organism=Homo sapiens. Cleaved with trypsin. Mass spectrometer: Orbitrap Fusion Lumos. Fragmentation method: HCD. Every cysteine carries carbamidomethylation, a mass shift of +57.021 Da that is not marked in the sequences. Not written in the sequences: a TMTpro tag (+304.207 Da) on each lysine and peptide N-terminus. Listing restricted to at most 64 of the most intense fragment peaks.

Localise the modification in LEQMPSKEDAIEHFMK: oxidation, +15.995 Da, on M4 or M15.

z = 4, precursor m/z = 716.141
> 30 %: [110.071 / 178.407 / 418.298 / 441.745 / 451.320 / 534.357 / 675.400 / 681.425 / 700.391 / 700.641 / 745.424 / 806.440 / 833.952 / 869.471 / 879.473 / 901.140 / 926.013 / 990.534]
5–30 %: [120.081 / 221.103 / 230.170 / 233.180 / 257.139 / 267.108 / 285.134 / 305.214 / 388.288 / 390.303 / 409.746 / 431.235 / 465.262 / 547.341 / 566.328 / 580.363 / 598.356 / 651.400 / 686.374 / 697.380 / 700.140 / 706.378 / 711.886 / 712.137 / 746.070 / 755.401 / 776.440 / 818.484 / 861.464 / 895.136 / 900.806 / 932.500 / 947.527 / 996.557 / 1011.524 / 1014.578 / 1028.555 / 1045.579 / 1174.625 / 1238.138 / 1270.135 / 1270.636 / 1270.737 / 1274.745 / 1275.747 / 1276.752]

Site = M15; peptide = LEQMPSKEDAIEHFM[+15.9949]K. Take b4 at 806.440, b10^2 at 869.471 and b6 at 990.534: this evidence fits M15 and not M4.

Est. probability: 99%
Fragment matches:
451.320 y1
598.356 y2
745.424 y3
441.745 y4^2
1011.524 y5
1028.555 y12^2
418.298 b1
547.341 b2
675.400 b3
806.440 b4
990.534 b6
776.440 b8^2
833.952 b9^2
869.471 b10^2
926.013 b11^2
706.378 b13^3
755.401 b14^3
534.357 y2-64
681.425 y3-64
818.484 y4-64
409.746 y4-64^2
947.527 y5-64
996.557 y12-64^2
390.303 a1
700.140 prec-64^4
711.886 prec-17^4
257.139 int HF-28
267.108 int EH
285.134 int HF
861.464 int PSKED
932.500 int PSKEDA
110.071 imm H
120.081 imm F
305.214 cleaved tag
700.391 prec-64^4+i
700.641 prec-64^4+2i
712.137 prec-17^4+i